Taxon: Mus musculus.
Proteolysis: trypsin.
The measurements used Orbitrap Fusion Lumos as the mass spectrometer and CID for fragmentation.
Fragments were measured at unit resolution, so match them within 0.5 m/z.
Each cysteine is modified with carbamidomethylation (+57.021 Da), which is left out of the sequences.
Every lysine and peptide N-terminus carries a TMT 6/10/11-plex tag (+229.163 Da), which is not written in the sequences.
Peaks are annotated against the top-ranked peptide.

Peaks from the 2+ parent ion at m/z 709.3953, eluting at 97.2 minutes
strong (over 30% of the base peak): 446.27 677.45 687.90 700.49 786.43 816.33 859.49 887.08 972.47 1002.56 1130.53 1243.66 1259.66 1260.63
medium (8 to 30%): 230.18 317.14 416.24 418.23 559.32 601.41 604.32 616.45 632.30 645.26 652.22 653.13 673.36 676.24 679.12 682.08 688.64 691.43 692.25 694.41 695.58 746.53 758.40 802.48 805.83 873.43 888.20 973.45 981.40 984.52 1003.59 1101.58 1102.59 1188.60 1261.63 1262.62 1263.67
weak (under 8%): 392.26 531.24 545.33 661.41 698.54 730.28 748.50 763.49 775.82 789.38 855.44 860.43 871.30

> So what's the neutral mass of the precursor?
Taking the proton mass 1.00728 off the m/z and then multiplying by 2 gives 1416.776 Da.

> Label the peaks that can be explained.
y3+ 416.24
y4+ 545.33
y5+ 632.30
y7+ 802.48
y8+ 859.49
y9+ 972.47
y10+ 1101.58
b1+ 317.14
b2+ 446.27
b3+ 559.32
b4+ 616.45
b5+ 673.36
b6+ 786.43
b7+ 873.43
b8+ 1002.56
b9+ 1130.53
b10+ 1243.66
b7-H2O+ 855.44
b8-H2O+ 984.52
a2+ 418.23
a3+ 531.24
a6+ 758.40
precursor-H2O++ 700.49
y8+ iso1 860.43
y9+ iso1 973.45
b8+ iso1 1003.59
y10+ iso1 1102.59

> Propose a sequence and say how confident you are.
SEIGGLSEQIR (prob. 0.99)

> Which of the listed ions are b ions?
b1, b2, b3, b4, b5, b6, b7, b8, b9 and b10.